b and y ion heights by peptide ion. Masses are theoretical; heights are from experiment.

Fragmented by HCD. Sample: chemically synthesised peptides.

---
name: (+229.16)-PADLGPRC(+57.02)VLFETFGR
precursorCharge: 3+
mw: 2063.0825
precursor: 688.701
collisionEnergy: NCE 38
mz_array: [175.119, 232.140, 379.209, 398.260, 468.777, 480.257, 513.287, 548.792, 598.326, 609.299, 626.371, 654.868, 683.393, 691.356, 719.867, 728.403, 756.367, 776.409, 792.924, 833.922, 843.448, 916.982, 945.493, 968.520, 1128.551]
intensity_array: [32, 4, 4, 5, 8, 19, 89, 5, 7, 7, 9, 12, 23, 4, 3, 8, 15, 100, 15, 2, 6, 2, 10, 6, 6]
assignment: ["y1", "y2", "y3", "b2", "b7^2", "y4", "b3", "b8^2", "b9^2", "y5", "b4", "b10^2", "b5", "y11^2", "y12^2", "b11^2", "y6", "y13^2", "b12^2", "y14^2", "b13^2", "b14^2", "b15^2", "y8", "y9"]

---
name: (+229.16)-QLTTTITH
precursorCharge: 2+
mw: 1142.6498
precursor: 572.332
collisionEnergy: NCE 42
mz_array: [156.077, 257.124, 358.229, 471.313, 572.361, 673.408, 774.456, 988.588]
intensity_array: [100, 25, 40, 28, 29, 24, 30, 3]
assignment: ["y1", "y2", "b1", "b2", "b3", "b4", "b5", "b7"]

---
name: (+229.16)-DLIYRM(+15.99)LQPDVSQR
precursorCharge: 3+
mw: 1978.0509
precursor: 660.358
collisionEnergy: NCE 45
mz_array: [175.119, 303.178, 345.197, 390.210, 445.768, 458.281, 489.278, 571.365, 604.305, 701.358, 734.429, 829.416, 942.500]
intensity_array: [89, 8, 74, 14, 20, 89, 100, 92, 11, 52, 27, 7, 14]
assignment: ["y1", "y2", "b1", "y3", "b5^2", "b2", "y4", "b3", "y5", "y6", "b4", "y7", "y8"]

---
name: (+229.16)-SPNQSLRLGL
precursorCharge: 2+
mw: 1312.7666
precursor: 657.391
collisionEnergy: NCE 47
mz_array: [132.102, 189.123, 302.207, 317.202, 414.255, 458.309, 506.790, 528.298, 563.333, 571.393, 591.843, 656.357, 658.425, 743.389, 786.483, 856.473, 900.526, 997.579]
intensity_array: [11, 15, 4, 100, 4, 17, 6, 45, 2, 8, 1, 28, 9, 25, 5, 8, 6, 18]
assignment: ["y1", "y2", "y3", "b1", "b2", "y4", "b7^2", "b3", "b8^2", "y5", "b9^2", "b4", "y6", "b5", "y7", "b6", "y8", "y9"]